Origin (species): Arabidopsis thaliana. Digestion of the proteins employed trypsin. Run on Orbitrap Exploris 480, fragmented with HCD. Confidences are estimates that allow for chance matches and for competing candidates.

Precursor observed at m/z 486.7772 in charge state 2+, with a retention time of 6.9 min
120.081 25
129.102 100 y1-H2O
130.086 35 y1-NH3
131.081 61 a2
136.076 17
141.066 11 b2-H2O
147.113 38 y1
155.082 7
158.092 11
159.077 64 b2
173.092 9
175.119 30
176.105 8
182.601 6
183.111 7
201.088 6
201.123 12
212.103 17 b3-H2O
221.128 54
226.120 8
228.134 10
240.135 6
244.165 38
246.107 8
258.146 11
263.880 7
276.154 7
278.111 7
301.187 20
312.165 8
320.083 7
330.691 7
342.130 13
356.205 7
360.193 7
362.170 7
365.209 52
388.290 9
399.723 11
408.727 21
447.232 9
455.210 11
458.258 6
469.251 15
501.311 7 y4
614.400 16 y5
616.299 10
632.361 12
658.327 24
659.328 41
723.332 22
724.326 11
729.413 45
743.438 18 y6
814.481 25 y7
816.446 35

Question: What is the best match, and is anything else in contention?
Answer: GTAELRPTK
Estimated confidence: 99%

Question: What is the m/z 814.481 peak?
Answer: Ion y7 is the peak at m/z 814.481: the last 7 residues (AELRPTK), charge 1+.

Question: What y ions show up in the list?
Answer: y1, y4, y5, y6 and y7.

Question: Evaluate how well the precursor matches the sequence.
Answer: Theoretical m/z 486.7773; mass error -0.2 ppm.

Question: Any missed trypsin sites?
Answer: Missed cleavages: none.